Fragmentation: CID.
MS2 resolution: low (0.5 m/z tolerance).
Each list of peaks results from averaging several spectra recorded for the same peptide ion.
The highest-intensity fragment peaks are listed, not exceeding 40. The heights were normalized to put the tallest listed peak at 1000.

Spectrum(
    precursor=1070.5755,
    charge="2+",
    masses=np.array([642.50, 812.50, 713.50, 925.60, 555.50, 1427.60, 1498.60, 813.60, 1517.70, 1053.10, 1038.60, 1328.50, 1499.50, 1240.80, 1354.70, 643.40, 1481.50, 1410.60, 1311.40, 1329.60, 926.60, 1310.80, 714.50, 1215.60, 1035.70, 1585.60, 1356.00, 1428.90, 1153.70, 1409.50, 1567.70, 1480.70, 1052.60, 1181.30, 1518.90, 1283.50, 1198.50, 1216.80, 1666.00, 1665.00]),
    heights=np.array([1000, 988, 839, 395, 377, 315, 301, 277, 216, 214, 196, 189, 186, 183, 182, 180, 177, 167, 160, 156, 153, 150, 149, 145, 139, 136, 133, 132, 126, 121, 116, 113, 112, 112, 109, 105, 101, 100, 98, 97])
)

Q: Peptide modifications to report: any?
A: No.

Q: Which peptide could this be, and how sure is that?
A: LFSQFYNSDIIVASPLGLR (confidence 0.99)

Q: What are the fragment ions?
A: 642.50 -> y6; 812.50 -> y8; 713.50 -> y7; 925.60 -> y9; 555.50 -> y5; 1427.60 -> b12; 1498.60 -> b13; 813.60 -> y8 13C; 1517.70 -> y14; 1038.60 -> y10; 1328.50 -> b11; 1499.50 -> b13 13C; 1240.80 -> y12; 1354.70 -> y13; 643.40 -> y6 13C; 1410.60 -> b12-17; 1329.60 -> b11 13C; 926.60 -> y9 13C; 714.50 -> y7 13C; 1215.60 -> b10; 1585.60 -> b14; 1153.70 -> y11; 1567.70 -> b14-18; 1480.70 -> b13-18; 1198.50 -> b10-17; 1666.00 -> y15 13C; 1665.00 -> y15

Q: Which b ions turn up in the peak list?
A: b10, b11, b12, b13 and b14.

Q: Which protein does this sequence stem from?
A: U3 small nucleolar RNA-associated protein 25 (utp25, O74974), residues 336 to 354.